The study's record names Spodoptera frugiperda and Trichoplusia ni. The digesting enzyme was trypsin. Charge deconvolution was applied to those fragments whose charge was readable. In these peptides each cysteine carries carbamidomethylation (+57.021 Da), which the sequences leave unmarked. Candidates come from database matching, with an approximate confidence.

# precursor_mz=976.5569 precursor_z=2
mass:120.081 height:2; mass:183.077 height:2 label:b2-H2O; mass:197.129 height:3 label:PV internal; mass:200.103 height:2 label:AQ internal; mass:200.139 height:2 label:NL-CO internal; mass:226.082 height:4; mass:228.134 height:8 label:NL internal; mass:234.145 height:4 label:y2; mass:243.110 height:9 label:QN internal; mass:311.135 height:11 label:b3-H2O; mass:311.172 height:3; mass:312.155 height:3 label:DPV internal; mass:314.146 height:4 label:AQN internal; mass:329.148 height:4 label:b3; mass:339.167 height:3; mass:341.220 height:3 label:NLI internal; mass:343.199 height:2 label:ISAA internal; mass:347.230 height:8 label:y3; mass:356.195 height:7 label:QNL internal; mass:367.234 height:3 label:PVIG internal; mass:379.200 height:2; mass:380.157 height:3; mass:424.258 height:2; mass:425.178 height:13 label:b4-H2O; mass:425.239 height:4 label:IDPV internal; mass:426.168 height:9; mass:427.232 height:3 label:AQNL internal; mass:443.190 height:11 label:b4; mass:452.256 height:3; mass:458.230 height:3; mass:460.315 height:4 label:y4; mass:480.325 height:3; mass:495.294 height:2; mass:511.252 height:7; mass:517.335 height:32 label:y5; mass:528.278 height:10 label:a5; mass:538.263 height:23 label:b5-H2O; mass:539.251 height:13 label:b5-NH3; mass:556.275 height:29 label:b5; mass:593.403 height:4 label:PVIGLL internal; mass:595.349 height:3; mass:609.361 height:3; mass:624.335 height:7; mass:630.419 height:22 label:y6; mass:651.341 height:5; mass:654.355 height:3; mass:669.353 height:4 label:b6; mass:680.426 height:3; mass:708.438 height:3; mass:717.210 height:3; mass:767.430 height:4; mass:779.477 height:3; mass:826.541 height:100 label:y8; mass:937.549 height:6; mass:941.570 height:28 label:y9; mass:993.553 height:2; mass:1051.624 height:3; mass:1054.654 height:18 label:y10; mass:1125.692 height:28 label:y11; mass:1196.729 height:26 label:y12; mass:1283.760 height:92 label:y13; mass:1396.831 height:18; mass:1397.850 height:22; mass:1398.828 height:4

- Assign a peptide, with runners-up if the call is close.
  #1 EAQNLISAAIDPVIGLLSK	99%

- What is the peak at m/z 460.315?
  What appears at m/z 460.315 is y4, namely the last 4 residues (LLSK), charge 1+.

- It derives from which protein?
  Probable splicing factor, arginine/serine-rich 7 isoform X1 (LOC118266089, A0A2H1VGH1, Spodoptera frugiperda), residues 271 to 289 (not unique: other genes encoding it, 1).

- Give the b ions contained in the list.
  b3, b4, b5 and b6.

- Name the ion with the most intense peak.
  That's y8 at m/z 826.541, in other words the last 8 residues (PVIGLLSK), charge 1+.